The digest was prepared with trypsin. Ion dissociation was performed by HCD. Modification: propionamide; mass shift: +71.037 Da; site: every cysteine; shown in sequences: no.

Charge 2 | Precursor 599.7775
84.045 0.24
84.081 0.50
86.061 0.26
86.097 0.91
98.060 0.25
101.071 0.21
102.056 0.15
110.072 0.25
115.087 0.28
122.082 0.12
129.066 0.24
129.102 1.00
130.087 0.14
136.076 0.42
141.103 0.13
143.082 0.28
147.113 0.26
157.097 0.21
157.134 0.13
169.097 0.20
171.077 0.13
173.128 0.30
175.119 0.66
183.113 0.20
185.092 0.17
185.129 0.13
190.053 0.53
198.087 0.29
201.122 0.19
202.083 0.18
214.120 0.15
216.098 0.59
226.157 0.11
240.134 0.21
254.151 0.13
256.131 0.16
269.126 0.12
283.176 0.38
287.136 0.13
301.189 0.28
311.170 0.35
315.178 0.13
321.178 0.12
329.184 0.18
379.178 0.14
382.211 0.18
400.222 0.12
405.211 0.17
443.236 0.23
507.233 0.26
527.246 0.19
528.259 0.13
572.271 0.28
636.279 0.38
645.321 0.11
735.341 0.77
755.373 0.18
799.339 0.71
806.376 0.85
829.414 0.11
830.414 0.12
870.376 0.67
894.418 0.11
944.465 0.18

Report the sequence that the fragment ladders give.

The precursor at m/z 599.7775, charge 2+, has a neutral mass of 1197.540 Da.

Reading from the C-terminal end, the y series starts at water plus a proton (19.018):
y1 175.119: +156.101 = R
y3 379.178: +204.059 = possibly G + M(+15.99)
y4 507.233: +128.055 = Q
y5 636.279: +129.046 = E
y6 799.339: +163.060 = Y
y7 870.376: +71.037 = A
From the end of the y ladder to the whole peptide (MH+): 328.17 = unidentified residues

The b ions, taken from the N-terminus, build up from a proton (1.007):
b? 129.066: +128.059 = possibly Q, or A + G
b? 216.098: +87.032 = S
b? 329.184: +113.086 = L/I
b? 400.222: +71.038 = A

Result: (128.059 Da)SLAYEQ(204.059 Da)R, incomplete where a mass is shown. L = Leu or Ile.

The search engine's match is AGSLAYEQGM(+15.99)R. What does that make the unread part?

128.059: AG, 128.059 by calculation
204.059: GM(+15.99), 204.057 by calculation
Total: 1197.545 Da calculated, 1197.540 Da from the precursor.

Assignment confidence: almost certain
Assigned peaks: 84.045 (imm. E-H2O); 86.097 (imm. L/I); 101.071 (a2); 102.056 (imm. E); 129.066 (b2); 136.076 (imm. Y); 175.119 (y1); 198.087 (b3-H2O); 216.098 (b3); 301.189 (a4); 311.170 (b4-H2O); 315.178 (y3-CH4SO); 329.184 (b4); 379.178 (y3); 382.211 (b5-H2O); 400.222 (b5); 443.236 (y4-CH4SO); 507.233 (y4); 636.279 (y5); 735.341 (y6-CH4SO); 799.339 (y6); 806.376 (y7-CH4SO); 870.376 (y7)